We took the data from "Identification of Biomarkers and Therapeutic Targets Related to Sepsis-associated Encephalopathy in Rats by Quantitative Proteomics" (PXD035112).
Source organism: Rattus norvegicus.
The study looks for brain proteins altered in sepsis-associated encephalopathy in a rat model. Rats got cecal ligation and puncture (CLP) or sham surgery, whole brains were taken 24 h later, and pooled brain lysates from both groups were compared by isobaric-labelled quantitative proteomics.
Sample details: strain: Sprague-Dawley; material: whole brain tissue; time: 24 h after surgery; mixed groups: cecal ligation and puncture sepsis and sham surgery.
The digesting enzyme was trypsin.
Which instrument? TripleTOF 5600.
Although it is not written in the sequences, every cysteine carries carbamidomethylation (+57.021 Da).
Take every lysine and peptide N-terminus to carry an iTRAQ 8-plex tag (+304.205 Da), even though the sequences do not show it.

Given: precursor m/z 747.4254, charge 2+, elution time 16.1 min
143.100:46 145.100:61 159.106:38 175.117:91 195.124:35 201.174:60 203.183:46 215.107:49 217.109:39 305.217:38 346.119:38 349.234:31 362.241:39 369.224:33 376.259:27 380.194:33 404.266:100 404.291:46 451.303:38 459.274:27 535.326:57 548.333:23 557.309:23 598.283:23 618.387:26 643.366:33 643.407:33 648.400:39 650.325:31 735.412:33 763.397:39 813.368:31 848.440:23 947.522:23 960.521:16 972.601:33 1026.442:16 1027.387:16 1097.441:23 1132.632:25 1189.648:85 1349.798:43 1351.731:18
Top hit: GCQLIATGTLR (prob. 99%)
Formula: C56[13C]7H112N19[15N]O19S
Theoretical neutral mass: 1492.8339 Da
Precursor error: +1.6 ppm
Share of listed intensity explained: 19%
Cleavages seen: 6 of 10
Source protein: Serine/threonine-protein kinase MRCK beta (Cdc42bpb, Q7TT49)
Position in protein: 1329-1339
Observed mass: 1492.836 Da
Order not fixed by the main ion series: I5-A6, T7-L10
Peak assignments:
| m/z | ion |
|---|---|
| 175.117 | y1 |
| 362.241 | b1 |
| 650.325 | b3 |
| 735.412 | a4 |
| 763.397 | b4 |
| 947.522 | b6 |
| 972.601 | y9 |
| 1132.632 | y10 |